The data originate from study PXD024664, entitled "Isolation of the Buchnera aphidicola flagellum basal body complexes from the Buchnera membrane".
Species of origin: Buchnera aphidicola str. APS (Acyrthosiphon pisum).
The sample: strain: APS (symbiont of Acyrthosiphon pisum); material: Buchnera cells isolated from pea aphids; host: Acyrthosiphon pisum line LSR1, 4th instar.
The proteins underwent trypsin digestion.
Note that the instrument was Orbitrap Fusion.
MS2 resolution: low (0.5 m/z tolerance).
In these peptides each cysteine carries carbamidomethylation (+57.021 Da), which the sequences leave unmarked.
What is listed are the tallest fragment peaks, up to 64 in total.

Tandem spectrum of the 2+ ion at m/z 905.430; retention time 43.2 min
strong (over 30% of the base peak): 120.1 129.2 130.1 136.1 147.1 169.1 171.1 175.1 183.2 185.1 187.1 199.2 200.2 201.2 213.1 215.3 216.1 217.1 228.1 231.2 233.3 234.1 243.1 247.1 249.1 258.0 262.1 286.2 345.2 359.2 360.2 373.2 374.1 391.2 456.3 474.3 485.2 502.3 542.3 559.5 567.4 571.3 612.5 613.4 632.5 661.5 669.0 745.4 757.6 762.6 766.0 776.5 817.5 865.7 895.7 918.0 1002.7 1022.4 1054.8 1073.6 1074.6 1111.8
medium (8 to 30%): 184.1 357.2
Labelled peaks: 147.1 -> y1 +K, 613.4 -> y5, 776.5 -> y6 +Y, 262.1 -> b2 +NF, 391.2 -> b3 +E, 632.5 -> b5 +QI, 129.2 -> y1-H2O, 373.2 -> b3-H2O, 234.1 -> y2 or a2, 120.1 -> imm F, 136.1 -> imm Y
Likeliest peptide: NFEQIECLYHEISK
Confidence: confident, 99%
Modifications: only the fixed ones | Molecular formula: C80H120N20O26S | Calculated mass: 1808.8403 Da | Intensity explained: 22% | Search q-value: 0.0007 | Residues the ladder does not order: N1-F2, Q4-I5, E6-L8, H10-S13